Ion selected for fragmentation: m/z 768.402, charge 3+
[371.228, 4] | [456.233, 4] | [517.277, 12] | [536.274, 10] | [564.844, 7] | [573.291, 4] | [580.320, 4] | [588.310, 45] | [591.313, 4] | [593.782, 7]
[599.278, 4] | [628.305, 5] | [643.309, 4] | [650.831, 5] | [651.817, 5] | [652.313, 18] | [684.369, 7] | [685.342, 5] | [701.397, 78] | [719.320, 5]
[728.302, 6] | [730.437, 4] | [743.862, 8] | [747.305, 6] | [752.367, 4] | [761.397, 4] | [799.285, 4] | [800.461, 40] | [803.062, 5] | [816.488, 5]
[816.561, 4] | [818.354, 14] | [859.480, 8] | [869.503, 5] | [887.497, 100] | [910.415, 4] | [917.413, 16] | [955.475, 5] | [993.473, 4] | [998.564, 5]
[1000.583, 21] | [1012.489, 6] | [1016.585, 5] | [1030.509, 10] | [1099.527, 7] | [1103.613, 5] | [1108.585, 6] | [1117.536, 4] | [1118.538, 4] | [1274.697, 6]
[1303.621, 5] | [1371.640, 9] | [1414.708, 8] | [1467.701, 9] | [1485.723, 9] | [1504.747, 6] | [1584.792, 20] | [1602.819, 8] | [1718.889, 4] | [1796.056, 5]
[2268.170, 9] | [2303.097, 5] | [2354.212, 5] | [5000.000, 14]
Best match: EKDGMWAVLSWLSVLANIDR (prob. 99%)
Modified residues: none; Calculated mass: 2302.1780 Da; Intensity explained: 67%; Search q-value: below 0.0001; Neutral mass: 2302.184 Da; Order not shown by the fragments: E1-W6, N17-R20
Assignments:
- internal AVLS, 371.228
- y4, 517.277
- y5, 588.310
- b11-18^2, 643.309
- b11^2, 652.313
- y6-17, 684.369
- y6, 701.397
- a6, 719.320
- b13-17^2, 743.862
- b6, 747.305
- b13^2, 752.367
- y7, 800.461
- b7, 818.354
- y8, 887.497
- b8, 917.413
- y9, 1000.583
- b9-18, 1012.489
- b9, 1030.509
- b10-18, 1099.527
- b10, 1117.536
- b10 13C, 1118.538
- b11, 1303.621
- b13-18, 1485.723
- b14-18, 1584.792
- b14, 1602.819

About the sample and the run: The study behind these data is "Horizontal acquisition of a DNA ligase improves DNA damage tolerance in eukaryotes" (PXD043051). Sample from Adineta vaga. The sample: material: whole animal soluble protein extract. Enzymatic digestion was performed using trypsin. Acquired on timsTOF Pro.